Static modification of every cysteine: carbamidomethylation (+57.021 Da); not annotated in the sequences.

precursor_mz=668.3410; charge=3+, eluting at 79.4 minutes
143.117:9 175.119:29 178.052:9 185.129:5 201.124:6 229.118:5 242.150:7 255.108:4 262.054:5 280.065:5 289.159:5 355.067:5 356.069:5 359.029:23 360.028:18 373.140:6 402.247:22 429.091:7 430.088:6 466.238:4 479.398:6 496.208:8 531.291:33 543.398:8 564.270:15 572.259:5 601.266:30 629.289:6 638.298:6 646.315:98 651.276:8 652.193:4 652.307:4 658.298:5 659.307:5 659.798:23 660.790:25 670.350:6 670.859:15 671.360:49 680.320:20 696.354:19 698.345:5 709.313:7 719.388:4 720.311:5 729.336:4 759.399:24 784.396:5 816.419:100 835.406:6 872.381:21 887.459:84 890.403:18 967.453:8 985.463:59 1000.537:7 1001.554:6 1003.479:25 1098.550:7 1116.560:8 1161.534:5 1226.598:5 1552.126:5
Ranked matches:
1. GGTGPLDEYLIAGIDEINR, 0.99
Molecular formula: C87H139N23O31 | Theoretical neutral mass: 2002.0007 Da | Precursor mass error: +0.2 ppm | Share of listed intensity explained: 58% | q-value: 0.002 | Protein: C-phycocyanin alpha subunit (cpcA, Q54715) | Protein's organism: Synechocystis sp.
Interpreted peaks: [(175.119, "y(1)"), (185.129, "int. IA"), (201.124, "int. LD-CO"), (229.118, "int. LD"), (242.150, "int. IAG"), (255.108, "b(4)-H2O"), (289.159, "y(2)"), (402.247, "y(3)"), (531.291, "y(4)"), (629.289, "y(5)-NH3"), (646.315, "y(5)"), (709.313, "b(8)-H2O"), (759.399, "y(6)"), (816.419, "y(7)"), (872.381, "b(9)-H2O"), (887.459, "y(8)"), (890.403, "b(9)"), (985.463, "b(10)-H2O"), (1000.537, "y(9)"), (1003.479, "b(10)"), (1098.550, "b(11)-H2O"), (1116.560, "b(11)"), (1226.598, "b(13)-H2O")]

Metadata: The sample was taken from Synechocystis sp. PCC 6803 substr. GT-S. The digest was prepared with trypsin. Instrument = Q Exactive HF.